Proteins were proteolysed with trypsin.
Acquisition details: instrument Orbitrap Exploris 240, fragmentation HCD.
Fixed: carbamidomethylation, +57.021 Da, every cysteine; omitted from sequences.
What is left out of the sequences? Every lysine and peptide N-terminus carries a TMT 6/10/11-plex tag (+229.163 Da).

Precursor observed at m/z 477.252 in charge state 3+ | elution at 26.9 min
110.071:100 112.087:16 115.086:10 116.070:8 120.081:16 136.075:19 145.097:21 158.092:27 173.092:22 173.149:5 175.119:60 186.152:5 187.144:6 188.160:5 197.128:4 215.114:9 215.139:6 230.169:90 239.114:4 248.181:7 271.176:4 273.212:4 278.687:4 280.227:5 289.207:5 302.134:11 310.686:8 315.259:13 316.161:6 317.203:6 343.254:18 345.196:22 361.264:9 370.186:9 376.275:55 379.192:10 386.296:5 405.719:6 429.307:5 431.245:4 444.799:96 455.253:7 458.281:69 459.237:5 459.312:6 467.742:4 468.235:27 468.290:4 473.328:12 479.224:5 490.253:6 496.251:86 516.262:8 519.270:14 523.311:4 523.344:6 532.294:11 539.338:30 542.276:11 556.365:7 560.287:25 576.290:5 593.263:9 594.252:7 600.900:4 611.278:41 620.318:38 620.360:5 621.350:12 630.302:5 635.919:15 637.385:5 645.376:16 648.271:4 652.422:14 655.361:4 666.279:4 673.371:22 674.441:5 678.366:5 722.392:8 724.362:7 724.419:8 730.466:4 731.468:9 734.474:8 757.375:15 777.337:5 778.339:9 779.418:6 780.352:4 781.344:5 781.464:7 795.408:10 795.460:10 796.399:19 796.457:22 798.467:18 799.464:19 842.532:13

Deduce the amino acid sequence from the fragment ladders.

Since the precursor at m/z 477.252 has charge 3+, its neutral mass is 1428.734 Da.

Reading from the C-terminal end, the y series starts at water plus a proton (19.018):
y1 175.119: +156.101 = R
y? 519.270: +344.151 = a stretch that the mass alone does not identify
y? 620.318: +101.048 = T
y? 757.375: +137.057 = H
Remainder from the last y ion to MH+: 672.37 = a stretch that the mass alone does not identify

From the N-terminus, the b series, with one proton (1.007) as its origin:
b1 345.196: +344.189 = maybe D, after taking off the terminal +229.16
b? 459.237: +114.041 = maybe N, or G + G
b? 560.287: +101.050 = T
b? 673.371: +113.084 = L/I

These steps get as far as {344.189}{114.041}TLHT{344.151}R, leaving the gaps open. L stands for leucine or isoleucine, which have the same mass.

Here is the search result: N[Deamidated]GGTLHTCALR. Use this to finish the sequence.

- [TMT6plex]-N[Deamidated]: calculated 344.190, observed 344.189
- GG: calculated 114.043, observed 114.041
- C[Carbamidomethyl]AL: calculated 344.152, observed 344.151
Whole peptide: calculated 1428.735 Da, measured 1428.734.

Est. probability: 99%
Peak labels: 175.12 y1, 519.27 y4, 620.32 y5, 757.38 y6, 379.19 y6 2+, 345.20 b1, 459.24 b3, 560.29 b4, 673.37 b5, 405.72 b6 2+, 158.09 y1-NH3, 271.18 y2-NH3, 370.19 y6-H2O 2+, 542.28 b4-H2O, 655.36 b5-H2O, 317.20 a1, 431.25 a3, 532.29 a4, 645.38 a5, 110.07 Imm-H, 112.09 Imm-R-NH3, 230.17 whole tag